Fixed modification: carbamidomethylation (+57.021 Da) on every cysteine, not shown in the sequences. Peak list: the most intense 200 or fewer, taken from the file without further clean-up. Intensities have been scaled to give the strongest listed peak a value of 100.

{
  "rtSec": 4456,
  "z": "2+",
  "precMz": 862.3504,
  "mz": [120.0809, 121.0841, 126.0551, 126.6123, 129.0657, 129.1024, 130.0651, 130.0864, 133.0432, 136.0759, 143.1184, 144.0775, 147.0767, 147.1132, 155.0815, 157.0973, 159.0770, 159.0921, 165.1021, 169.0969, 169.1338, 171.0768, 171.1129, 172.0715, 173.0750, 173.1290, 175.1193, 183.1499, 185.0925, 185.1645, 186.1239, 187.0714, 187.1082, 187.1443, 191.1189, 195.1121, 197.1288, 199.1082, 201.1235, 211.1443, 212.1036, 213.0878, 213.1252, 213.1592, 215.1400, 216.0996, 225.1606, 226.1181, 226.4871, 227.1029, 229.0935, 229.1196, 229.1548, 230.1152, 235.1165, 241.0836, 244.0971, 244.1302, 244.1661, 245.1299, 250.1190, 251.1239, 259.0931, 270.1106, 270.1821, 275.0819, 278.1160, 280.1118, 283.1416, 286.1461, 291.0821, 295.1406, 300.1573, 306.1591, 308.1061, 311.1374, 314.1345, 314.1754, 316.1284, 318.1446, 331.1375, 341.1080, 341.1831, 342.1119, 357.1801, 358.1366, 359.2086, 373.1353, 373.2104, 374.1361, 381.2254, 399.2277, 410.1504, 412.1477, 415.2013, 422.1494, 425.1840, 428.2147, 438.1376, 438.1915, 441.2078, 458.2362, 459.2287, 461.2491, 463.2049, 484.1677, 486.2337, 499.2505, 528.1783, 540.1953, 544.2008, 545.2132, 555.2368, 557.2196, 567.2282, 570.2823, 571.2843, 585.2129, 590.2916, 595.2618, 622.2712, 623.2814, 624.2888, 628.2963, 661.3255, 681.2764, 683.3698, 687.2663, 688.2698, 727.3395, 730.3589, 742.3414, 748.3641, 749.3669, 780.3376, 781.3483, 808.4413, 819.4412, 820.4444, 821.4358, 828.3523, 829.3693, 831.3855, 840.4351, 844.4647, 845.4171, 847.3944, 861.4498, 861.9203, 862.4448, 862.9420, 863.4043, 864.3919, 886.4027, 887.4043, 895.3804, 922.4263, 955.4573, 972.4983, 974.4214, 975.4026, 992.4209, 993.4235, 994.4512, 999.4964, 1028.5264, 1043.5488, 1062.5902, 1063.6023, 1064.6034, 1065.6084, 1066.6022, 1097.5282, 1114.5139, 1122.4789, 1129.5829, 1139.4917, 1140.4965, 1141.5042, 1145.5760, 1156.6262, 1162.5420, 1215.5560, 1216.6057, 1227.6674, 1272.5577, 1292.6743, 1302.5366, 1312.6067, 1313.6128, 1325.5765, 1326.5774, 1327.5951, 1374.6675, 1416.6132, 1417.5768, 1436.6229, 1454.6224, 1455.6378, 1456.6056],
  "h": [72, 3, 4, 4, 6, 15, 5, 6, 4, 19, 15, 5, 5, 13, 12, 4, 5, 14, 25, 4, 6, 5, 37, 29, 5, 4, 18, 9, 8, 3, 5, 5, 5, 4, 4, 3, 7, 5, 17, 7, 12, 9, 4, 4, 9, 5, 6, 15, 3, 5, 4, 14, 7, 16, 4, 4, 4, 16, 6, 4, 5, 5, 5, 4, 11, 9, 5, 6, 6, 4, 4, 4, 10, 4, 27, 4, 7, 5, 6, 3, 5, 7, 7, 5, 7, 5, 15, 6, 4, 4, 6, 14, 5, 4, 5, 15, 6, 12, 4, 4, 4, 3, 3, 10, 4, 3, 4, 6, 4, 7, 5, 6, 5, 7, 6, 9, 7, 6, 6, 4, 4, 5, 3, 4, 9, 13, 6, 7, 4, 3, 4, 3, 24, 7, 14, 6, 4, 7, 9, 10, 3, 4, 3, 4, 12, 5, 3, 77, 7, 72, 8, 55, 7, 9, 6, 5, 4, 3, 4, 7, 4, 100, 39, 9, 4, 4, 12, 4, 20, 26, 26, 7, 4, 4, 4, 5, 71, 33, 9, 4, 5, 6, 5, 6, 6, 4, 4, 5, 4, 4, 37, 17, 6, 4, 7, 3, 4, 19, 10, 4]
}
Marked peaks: 120.08 is immonium F, 121.08 is immonium F iso1, 129.10 is y1-H2O, 130.09 is y1-NH3, 133.04 is immonium C(cam), 136.08 is immonium Y, 147.11 is y1, 280.11 is a2, 308.11 is b2, 422.15 is b3, 425.18 is NYF internal, 438.19 is y3, 459.23 is FPDV internal, 557.22 is a4, 567.23 is y4, 585.21 is b4, 681.28 is y5, 780.34 is y6, 895.38 is y7, 974.42 is y8-H2O, 975.40 is y8-NH3, 992.42 is y8, 993.42 is y8 iso1, 1122.48 is y9-NH3, 1139.49 is y9, 1140.50 is y9 iso1, 1141.50 is y9 iso2, 1302.54 is y10, 1416.61 is y11
Peptide call: FCNYFPDVNECMK
ID confidence: very high, 99%
Mods: only the fixed ones | Theoretical neutral mass: 1722.6840 Da | Mass error: +1.3 ppm | Explained intensity: 27% | Bond coverage: 10 of 12 | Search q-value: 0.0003 | Observed mass: 1722.686 Da

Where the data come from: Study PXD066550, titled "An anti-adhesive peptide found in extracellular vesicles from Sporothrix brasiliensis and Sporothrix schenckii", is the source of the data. Sample: Sporothrix sp. Digestion of the proteins employed trypsin. Mass spectrometer Orbitrap Exploris 480, fragmentation HCD.